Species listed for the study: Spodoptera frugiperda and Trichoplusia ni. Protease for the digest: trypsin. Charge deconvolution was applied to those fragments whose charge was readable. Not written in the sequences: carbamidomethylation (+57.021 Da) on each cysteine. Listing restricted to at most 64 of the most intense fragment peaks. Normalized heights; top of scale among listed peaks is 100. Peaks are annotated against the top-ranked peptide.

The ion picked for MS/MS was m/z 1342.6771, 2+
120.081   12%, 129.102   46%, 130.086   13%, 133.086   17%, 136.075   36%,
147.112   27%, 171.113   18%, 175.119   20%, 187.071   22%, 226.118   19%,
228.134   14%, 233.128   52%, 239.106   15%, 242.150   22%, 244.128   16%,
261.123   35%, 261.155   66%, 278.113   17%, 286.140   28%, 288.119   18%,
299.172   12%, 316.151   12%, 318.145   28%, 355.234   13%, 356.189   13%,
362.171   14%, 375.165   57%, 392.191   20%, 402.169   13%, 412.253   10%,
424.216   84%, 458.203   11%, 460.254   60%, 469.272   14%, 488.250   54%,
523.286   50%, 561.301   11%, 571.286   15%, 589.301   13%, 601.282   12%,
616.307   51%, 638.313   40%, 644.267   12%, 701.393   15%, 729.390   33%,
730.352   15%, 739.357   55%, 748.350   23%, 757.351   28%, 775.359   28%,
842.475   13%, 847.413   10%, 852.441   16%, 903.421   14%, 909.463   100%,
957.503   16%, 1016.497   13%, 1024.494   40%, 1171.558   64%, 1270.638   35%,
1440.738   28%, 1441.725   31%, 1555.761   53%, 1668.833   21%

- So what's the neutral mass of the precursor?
  It is 2683.340 Da, since (m/z − 1.00728) × 2 gives that value.

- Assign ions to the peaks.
  147.112 y1, 261.155 y2, 424.216 y3, 523.286 y4, 638.313 y5, 739.357 y6, 852.441 y7, 909.463 y8, 1024.494 y9, 1171.558 y10, 1270.638 y11, 1440.738 y13, 1555.761 y14, 1668.833 y15, 187.071 b2, 288.119 b3, 775.359 b8, 903.421 b9, 1016.497 b10, 129.102 y1-H2O, 130.086 y1-NH3, 244.128 y2-NH3, 644.267 b7-H2O, 757.351 b8-H2O, 171.113 internal-GI, 228.134 internal-GGI, 233.128 internal-PY-CO, 242.150 internal-IQ, 261.123 internal-PY, 278.113 internal-YN, 286.140 internal-IDG, 299.172 internal-GIQ, 316.151 internal-TDV, 318.145 internal-PYG, 355.234 internal-IQL, 356.189 internal-GGIQ, 362.171 internal-TPY, 375.165 internal-PYGG, 412.253 internal-GIQL, 488.250 internal-PYGGI, 616.307 internal-PYGGIQ, 120.081 immonium F, 136.075 immonium Y

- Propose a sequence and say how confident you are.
  GETPYGGIQLIDGIVFDGLTDVYNK, 99%

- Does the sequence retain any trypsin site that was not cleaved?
  No missed sites.

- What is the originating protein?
  acetyl-CoA C-acetyltransferase (LOC118276445, A0A2H1V442, Spodoptera frugiperda), residues 160 to 184.